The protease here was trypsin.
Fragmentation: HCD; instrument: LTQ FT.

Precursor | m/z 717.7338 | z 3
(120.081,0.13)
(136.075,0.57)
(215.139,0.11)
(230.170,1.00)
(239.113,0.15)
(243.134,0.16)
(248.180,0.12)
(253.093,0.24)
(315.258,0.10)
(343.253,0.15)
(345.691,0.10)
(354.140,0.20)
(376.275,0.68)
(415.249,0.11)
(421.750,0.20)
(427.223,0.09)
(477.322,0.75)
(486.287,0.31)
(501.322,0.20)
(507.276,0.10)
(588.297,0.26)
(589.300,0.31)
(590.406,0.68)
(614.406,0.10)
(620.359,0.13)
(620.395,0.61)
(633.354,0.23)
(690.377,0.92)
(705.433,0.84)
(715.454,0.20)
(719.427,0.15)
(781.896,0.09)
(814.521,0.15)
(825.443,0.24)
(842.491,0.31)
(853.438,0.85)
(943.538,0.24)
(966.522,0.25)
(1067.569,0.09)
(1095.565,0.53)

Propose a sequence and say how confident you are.
[+229.1629]-GAGAFGYLEITHDITK[+229.1629]
Conf.: 0.99

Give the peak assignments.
[(230.170, "intact tag"), (690.377, "b6"), (853.438, "b7"), (705.433, "y4"), (477.322, "y2"), (376.275, "y1"), (590.406, "y3"), (136.075, "Imm-Y"), (1095.565, "b9"), (486.287, "b4"), (842.491, "y5"), (966.522, "b8"), (825.443, "a7"), (943.538, "y6"), (253.093, "int(HD)"), (633.354, "b5"), (354.140, "int(THD)"), (421.750, "y5^2"), (243.134, "int(LE)"), (239.113, "int(TH)"), (120.081, "Imm-F"), (215.139, "int(IT)"), (415.249, "b3"), (1067.569, "a9")]